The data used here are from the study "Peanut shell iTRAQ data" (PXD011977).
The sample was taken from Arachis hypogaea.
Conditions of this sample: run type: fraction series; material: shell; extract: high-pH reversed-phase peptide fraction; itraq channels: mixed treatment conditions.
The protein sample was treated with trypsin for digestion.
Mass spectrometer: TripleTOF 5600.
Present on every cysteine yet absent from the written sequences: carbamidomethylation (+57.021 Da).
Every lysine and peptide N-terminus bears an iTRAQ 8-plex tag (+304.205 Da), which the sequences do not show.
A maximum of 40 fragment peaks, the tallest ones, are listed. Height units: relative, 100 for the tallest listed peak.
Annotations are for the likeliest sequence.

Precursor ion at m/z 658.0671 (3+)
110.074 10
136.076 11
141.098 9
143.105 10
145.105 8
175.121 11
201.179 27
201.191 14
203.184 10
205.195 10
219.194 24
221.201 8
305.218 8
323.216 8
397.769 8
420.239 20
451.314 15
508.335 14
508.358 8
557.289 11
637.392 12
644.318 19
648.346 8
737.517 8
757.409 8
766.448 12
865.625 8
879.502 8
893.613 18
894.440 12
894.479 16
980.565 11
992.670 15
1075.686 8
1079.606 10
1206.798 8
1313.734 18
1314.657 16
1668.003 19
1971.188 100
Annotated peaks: 397.77 (b2^2) | 451.31 (y1) | 508.34 (y2) | 637.39 (y3) | 737.52 (b1) | 865.63 (a3) | 879.50 (y5) | 893.61 (b3) | 980.57 (y6) | 992.67 (b4) | 1079.61 (y7) | 1206.80 (b6)
Candidate: KGVVTLEEGK (0.99)
Molecular formula: C67[13C]21H154N21[15N]3O25
Bonds covered: 9 of 9
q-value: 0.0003
Neutral mass: 1971.179 Da
Order taken from the database: none